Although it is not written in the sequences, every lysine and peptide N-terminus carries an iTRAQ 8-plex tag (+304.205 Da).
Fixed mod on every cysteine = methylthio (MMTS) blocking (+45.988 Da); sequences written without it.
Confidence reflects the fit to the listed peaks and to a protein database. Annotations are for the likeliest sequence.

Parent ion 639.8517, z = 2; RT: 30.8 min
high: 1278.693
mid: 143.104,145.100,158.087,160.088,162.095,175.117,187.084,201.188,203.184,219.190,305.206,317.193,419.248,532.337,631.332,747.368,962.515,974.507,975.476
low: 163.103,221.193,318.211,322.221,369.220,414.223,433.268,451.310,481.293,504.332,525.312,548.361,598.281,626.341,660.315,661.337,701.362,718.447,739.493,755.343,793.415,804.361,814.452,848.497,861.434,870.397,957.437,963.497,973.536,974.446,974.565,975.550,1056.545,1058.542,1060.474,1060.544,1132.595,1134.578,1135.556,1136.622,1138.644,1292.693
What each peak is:
y1	175.12
y3	317.19
y7	747.37
b1	419.25
b2	532.34
b4	718.45
b6	962.52
parent-NH3 2+	631.33
parent	1278.69
Suggested sequence: NLSVEDAAR
Estimated confidence: 98%
Mods: only the fixed ones
Formula: C46[13C]7H91N16[15N]O19
Calculated mass: 1277.6882 Da
Precursor error: +0.5 ppm
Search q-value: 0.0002
Residues the ladder does not order: S3-V4, E5-D6

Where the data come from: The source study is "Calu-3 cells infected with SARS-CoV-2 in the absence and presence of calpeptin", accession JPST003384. Sampled organism(s): Homo sapiens. Experimental condition: strain: Calu-3; material: cells. Digestion enzyme: trypsin. Run on TripleTOF 5600.